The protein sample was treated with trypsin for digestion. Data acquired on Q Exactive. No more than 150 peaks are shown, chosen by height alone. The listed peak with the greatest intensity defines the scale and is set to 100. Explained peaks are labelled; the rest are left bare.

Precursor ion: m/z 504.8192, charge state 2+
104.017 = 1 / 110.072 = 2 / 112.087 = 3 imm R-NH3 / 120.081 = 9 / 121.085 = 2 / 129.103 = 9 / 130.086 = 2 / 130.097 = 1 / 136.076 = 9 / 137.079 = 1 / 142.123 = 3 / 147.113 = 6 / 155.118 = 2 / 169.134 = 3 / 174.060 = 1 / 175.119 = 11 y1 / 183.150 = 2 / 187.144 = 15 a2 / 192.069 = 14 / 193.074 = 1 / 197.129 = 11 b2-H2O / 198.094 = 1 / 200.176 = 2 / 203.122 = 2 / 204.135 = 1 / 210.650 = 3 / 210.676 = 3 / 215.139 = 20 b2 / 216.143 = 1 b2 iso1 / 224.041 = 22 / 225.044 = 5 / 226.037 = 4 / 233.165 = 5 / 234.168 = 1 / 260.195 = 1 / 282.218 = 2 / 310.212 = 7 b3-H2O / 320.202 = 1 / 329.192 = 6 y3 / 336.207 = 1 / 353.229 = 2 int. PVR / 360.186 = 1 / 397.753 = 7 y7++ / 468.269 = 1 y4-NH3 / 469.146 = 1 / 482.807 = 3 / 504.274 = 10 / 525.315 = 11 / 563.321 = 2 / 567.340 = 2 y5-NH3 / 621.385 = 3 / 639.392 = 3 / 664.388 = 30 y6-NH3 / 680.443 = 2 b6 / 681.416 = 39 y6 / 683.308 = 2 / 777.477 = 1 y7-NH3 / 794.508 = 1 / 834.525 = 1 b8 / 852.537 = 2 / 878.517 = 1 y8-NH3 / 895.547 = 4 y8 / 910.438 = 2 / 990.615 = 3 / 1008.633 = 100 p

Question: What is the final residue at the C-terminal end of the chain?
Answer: R, arginine.

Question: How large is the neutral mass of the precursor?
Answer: The value is 1007.624 Da, the product of (m/z − 1.00728) and 2.

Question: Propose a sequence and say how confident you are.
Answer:
1) LTIPVRPGR: 99%